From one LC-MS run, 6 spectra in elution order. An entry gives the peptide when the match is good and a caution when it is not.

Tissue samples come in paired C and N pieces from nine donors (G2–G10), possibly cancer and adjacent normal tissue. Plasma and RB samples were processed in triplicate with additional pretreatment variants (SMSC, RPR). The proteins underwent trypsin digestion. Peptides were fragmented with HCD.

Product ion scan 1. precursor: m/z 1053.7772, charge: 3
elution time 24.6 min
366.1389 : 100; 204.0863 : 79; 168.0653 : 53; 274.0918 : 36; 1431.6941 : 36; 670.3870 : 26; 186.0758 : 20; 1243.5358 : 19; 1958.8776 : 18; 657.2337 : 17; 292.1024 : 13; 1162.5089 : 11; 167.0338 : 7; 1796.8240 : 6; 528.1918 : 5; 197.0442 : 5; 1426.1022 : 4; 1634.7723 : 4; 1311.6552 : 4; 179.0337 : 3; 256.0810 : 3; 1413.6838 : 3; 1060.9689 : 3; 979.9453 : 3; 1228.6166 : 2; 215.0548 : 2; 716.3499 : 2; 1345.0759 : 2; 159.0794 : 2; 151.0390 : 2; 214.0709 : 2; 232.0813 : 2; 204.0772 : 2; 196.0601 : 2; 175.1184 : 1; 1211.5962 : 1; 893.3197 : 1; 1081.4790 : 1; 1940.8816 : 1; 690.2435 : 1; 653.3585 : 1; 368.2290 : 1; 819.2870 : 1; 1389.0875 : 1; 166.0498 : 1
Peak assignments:
y1: 175.1184
y6: 670.3870
y3-NH3: 368.2290
y6-NH3: 653.3585
HexNAc-2H2O: 168.0653
HexNAc-H2O: 186.0758
HexNAc: 204.0863
HexHexNAc: 366.1389
Hex2HexNAc: 528.1918
Y1++: 716.3499
Y4++: 979.9453
Y5++: 1060.9689
Y0: 1228.6166
Y1: 1431.6941
Y2: 1634.7723
Y3: 1796.8240
Y4: 1958.8776
Proposed peptide: ENISDPTSPLR, glycosylated (about 1931 Da of glycan, composition uncertain) - 90%

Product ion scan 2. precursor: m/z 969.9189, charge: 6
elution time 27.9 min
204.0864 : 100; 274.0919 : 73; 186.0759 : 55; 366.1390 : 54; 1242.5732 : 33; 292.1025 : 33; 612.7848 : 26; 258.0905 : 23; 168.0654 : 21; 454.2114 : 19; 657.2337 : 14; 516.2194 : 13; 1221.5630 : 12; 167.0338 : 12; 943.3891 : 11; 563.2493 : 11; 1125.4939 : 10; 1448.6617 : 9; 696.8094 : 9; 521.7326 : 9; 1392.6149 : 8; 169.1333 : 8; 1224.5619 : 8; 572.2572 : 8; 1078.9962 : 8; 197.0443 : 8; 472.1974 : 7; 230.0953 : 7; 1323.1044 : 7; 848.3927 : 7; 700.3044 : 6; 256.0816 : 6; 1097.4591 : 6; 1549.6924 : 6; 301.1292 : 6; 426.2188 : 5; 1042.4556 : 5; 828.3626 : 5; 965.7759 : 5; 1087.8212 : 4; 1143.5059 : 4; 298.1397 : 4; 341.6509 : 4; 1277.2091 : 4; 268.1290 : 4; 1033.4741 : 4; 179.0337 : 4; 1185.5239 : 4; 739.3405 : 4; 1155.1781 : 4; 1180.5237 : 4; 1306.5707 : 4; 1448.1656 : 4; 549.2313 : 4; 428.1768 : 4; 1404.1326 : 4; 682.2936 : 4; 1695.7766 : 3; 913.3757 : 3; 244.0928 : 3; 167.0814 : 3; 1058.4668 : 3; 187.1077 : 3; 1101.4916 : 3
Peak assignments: none
Proposed peptide: none found

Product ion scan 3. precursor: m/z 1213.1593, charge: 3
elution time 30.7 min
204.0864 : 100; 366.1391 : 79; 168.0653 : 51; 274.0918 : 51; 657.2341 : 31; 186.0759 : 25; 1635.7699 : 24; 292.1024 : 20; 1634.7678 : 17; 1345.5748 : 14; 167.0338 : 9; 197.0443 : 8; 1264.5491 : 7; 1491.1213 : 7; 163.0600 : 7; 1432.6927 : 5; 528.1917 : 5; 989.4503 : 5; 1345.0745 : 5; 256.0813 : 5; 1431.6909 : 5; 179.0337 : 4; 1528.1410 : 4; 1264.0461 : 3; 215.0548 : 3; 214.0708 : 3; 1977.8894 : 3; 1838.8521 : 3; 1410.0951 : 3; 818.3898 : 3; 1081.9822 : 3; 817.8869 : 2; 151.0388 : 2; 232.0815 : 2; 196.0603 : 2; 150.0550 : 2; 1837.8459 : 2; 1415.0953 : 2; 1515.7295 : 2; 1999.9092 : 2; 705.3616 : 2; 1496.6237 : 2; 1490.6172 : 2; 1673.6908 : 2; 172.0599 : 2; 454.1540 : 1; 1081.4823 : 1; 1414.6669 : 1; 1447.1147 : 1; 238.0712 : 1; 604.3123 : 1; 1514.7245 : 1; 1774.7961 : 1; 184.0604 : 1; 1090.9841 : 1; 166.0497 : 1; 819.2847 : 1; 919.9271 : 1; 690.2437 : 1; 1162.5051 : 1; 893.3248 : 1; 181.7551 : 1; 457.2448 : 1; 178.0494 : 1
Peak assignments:
y3: 457.2448
y4: 604.3123
y5: 705.3616
HexNAc-2H2O: 168.0653
HexNAc-H2O: 186.0759
HexNAc: 204.0864
NeuAc-H2O: 274.0918
NeuAc: 292.1024
HexHexNAc: 366.1391
Hex2HexNAc: 528.1917
HexHexNAcNeuAc: 657.2341
Y1++: 817.8869
Y4++: 1081.4823
Y5++: 1162.5051
Y0: 1431.6909
Y1: 1634.7678
Y2: 1837.8459
Y3: 1999.9092
Y1++ iso1: 818.3898
Y4++ iso1: 1081.9822
Y0 iso1: 1432.6927
Y1 iso1: 1635.7699
Y2 iso1: 1838.8521
Proposed peptide: LNAENN[Glycan:HexNAc4Hex5NeuAc2]ATFYFK selected as M+1 - 90%
Chemical formula: C150H230N22O81; Theoretical neutral mass: 3635.4555 Da; Intensity explained: 77%

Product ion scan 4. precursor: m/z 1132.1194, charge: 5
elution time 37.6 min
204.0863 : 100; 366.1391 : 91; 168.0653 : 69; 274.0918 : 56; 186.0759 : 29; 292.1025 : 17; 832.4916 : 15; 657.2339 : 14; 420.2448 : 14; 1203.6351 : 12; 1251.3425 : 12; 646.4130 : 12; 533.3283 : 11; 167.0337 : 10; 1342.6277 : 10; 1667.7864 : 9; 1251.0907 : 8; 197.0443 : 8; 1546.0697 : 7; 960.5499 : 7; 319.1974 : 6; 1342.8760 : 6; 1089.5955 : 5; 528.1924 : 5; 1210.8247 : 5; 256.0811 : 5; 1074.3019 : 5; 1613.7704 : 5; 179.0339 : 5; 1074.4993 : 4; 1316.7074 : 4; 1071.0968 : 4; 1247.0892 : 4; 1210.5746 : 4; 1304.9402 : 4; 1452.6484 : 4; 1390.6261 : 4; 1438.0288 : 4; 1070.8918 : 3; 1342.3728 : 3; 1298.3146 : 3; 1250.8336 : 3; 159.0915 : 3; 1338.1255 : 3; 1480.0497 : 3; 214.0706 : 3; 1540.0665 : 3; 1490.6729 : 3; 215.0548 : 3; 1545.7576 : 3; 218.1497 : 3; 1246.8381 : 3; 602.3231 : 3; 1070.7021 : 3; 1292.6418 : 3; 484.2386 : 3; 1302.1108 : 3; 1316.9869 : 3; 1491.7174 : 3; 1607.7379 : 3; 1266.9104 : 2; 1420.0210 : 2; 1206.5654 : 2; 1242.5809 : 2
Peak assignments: none
Proposed peptide: unidentified

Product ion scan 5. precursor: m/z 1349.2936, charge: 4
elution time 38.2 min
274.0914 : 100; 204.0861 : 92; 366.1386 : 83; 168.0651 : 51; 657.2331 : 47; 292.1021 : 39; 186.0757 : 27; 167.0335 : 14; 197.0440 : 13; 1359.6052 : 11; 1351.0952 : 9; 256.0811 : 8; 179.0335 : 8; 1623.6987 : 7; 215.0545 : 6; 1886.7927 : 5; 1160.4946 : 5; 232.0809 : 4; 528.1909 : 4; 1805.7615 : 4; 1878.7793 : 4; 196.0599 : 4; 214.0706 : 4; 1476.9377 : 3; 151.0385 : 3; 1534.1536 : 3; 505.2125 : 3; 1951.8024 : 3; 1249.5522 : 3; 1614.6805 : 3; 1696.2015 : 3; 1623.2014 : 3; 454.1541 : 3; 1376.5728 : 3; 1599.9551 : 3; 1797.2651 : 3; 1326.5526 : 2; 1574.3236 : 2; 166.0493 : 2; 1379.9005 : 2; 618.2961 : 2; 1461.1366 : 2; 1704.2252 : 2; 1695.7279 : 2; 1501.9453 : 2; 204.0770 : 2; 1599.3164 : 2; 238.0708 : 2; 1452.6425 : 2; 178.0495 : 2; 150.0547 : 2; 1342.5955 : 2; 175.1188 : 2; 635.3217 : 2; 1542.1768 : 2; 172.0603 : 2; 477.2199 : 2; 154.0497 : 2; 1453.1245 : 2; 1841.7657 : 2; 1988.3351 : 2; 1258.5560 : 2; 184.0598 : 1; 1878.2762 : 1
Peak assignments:
y1: 175.1188
y9: 1160.4946
y11: 1376.5728
b5: 635.3217
b4-NH3: 505.2125
b5-NH3: 618.2961
HexNAc-2H2O: 168.0651
HexNAc-H2O: 186.0757
HexNAc: 204.0861
NeuAc-H2O: 274.0914
NeuAc: 292.1021
HexHexNAc: 366.1386
Hex2HexNAc: 528.1909
HexHexNAcNeuAc: 657.2331
Y1++: 1359.6052
Y2++: 1461.1366
Y2+Fuc++: 1534.1536
Y3++: 1542.1768
Y4++: 1623.2014
Y5++: 1704.2252
Y4++ iso1: 1623.6987
Proposed peptide: QQQHLFGSNVTDC[Carbamidomethyl]SGNFC[Carbamidomethyl]LFR carrying about 2879 Da of N-glycan of unsettled composition - 90%

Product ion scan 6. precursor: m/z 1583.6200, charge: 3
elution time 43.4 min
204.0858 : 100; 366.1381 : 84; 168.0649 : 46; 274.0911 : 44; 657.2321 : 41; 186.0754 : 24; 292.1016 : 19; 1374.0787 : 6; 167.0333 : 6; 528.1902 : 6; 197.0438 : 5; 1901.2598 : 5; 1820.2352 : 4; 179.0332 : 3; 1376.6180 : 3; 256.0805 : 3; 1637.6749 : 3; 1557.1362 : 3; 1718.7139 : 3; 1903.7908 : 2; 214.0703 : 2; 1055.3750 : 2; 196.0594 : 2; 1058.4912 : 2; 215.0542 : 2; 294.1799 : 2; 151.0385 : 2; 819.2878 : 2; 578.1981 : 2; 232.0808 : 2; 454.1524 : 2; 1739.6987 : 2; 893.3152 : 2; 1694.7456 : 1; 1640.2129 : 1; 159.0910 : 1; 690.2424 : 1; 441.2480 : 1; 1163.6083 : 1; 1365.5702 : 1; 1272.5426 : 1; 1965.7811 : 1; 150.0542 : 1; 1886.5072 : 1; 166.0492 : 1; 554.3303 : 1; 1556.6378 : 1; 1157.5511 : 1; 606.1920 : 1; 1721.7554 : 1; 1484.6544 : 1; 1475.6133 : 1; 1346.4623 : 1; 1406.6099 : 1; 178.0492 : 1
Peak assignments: none
Proposed peptide: no peptide assigned